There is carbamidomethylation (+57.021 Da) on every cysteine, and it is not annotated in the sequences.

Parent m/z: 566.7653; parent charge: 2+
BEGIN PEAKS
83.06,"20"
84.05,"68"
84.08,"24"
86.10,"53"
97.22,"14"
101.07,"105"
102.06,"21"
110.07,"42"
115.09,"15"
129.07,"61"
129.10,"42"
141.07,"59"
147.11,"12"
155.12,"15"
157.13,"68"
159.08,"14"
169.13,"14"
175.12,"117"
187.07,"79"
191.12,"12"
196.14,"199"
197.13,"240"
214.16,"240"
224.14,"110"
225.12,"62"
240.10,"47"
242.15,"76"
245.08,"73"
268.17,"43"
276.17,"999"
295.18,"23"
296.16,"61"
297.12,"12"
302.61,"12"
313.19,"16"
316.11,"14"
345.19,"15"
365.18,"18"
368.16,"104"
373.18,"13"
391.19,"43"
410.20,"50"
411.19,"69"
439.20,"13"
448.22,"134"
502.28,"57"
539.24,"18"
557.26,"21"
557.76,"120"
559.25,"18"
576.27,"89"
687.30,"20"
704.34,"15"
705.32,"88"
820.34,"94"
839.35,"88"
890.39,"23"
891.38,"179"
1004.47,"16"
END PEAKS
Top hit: QLADEQGN(deam)TR (confident)
Calculated monoisotopic mass: 1131.5156 Da
Bonds covered: 9 of 9
Species: Myxococcus xanthus
Observed mass: 1131.516 Da
Order not fixed by the main ion series: none
What each peak is: 175.12: y(1) | 276.17: y(2) | 391.19: y(3) | 448.22: y(4) | 576.27: y(5) | 705.32: y(6) | 820.34: y(7) | 891.38: y(8) | 1004.47: y(9) | 242.15: b(2) | 313.19: b(3) | 373.18: y(3)-H2O | 559.25: y(5)-NH3 | 687.30: y(6)-H2O | 224.14: b(2)-H2O | 225.12: b(2)-NH3 | 295.18: b(3)-H2O | 296.16: b(3)-NH3 | 410.20: b(4)-H2O | 411.19: b(4)-NH3 | 839.35: b(8)-H2O | 101.07: a(1) | 214.16: a(2) | 557.76: parent-H2O²⁺ | 159.08: internal-AD-CO | 187.07: internal-AD | 245.08: internal-DE | 316.11: internal-ADE | 84.05: immonium E-H2O | 86.10: immonium L/I | 102.06: immonium E

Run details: Material from Myxococcus xanthus DK 1622 was analysed. Protease for the digest: trypsin. Instrument = Q Exactive.